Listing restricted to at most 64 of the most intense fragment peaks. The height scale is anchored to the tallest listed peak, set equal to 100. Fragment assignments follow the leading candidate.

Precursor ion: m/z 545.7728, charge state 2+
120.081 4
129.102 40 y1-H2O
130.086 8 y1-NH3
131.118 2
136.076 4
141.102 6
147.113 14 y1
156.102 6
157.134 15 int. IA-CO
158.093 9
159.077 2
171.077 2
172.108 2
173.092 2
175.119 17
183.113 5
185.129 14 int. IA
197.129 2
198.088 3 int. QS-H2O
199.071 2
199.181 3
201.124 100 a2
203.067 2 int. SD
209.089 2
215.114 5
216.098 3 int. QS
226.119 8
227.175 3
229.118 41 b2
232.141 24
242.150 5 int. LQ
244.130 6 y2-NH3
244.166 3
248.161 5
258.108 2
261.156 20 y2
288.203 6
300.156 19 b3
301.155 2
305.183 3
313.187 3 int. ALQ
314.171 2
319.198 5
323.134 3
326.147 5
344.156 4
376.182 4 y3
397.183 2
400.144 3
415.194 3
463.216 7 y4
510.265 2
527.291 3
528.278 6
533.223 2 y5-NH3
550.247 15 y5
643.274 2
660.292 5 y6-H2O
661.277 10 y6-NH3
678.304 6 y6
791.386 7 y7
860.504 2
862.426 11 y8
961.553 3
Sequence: DIALQSSDNK
Confidence in the match: 0.99
Mods: none; Chemical formula: C44H75N13O19; Calculated monoisotopic mass: 1089.5302 Da; Mass error: +0.8 ppm; Share of listed intensity explained: 67%; Taxon: Treponema denticola; Order taken from the database: D1-I2

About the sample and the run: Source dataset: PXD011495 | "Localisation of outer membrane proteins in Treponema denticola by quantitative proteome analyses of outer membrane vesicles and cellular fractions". Sample species: Treponema denticola ATCC 35405. Experimental condition: strain: ATCC 35405. Digestion enzyme: trypsin. The instrument in this experiment was Q Exactive; ions were fragmented by HCD.